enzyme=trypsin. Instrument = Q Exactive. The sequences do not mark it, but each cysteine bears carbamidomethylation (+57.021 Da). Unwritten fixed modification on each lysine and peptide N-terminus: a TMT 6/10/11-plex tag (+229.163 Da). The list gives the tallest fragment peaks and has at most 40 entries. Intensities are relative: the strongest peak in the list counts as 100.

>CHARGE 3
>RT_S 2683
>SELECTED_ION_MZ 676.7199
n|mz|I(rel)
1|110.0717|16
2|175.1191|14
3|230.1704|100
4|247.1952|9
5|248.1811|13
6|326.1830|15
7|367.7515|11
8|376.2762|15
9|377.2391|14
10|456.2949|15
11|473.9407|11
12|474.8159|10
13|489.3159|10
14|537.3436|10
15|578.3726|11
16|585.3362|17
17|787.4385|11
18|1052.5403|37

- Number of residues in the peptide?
  The peptide is 14 residues long.

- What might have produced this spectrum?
  FKLEPPTGDELPAR, probability 99%

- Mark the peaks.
  175.12 -> y1 | 456.29 -> y4 | 585.34 -> y5 | 1052.54 -> y10 | 377.24 -> b1 | 367.75 -> b2²⁺ | 537.34 -> b5²⁺ | 326.18 -> y3-NH3 | 230.17 -> whole tag

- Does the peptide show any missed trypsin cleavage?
  1 left uncut: after K2.